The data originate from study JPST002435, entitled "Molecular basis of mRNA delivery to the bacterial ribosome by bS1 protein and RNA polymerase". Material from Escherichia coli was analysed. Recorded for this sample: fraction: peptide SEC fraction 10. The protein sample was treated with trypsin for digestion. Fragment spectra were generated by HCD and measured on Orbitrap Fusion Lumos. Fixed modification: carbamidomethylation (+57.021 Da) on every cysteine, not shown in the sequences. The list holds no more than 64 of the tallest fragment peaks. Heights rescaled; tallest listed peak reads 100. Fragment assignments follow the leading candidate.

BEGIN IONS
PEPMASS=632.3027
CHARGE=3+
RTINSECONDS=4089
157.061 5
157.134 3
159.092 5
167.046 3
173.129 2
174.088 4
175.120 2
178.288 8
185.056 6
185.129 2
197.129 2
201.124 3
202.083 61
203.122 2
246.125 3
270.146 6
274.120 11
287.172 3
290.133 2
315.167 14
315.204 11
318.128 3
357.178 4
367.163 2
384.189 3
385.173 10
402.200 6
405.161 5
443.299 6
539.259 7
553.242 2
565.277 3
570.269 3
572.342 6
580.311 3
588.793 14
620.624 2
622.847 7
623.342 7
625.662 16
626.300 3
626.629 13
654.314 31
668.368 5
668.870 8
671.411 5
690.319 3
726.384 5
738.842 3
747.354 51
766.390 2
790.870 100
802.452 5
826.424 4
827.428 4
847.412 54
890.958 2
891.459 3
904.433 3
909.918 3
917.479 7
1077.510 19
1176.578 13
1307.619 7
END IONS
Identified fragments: 315.204 (y3), 443.299 (y4), 572.342 (y5), 671.411 (y6), 802.452 (y7), 917.479 (y8), 1077.510 (y9), 539.259 (y9++), 1176.578 (y10), 588.793 (y10++), 1307.619 (y11), 654.314 (y11++), 747.354 (y12++), 790.870 (y13++), 847.412 (y14++), 565.277 (y14+++), 904.433 (y15++), 202.083 (b2), 315.167 (b3), 402.200 (b4), 201.124 (y2-NH3), 738.842 (y12-NH3++), 185.056 (b2-NH3), 384.189 (b4-H2O), 385.173 (b4-NH3), 570.269 (b5-H2O), 174.088 (a2), 287.172 (a3), 626.300 (precursor-H2O+++), 626.629 (precursor-NH3+++), 246.125 (internal-SW-CO), 274.120 (internal-SW), 290.133 (internal-WM-CO), 318.128 (internal-WM), 405.161 (internal-SWM), 159.092 (imm(W))
Leading candidate: SNISWMVCDMVEKPAK [0.99]
Modified residues: only the fixed ones | Formula: C81H131N21O25S3 | Monoisotopic mass: 1893.8787 Da | Intensity explained: 81% | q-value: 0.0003 | From protein: Ribosomal RNA large subunit methyltransferase M (rlmM, P0ADR7) | Position in protein: 269-284 | Precursor neutral mass: 1893.886 Da | Order not shown by the fragments: P14-K16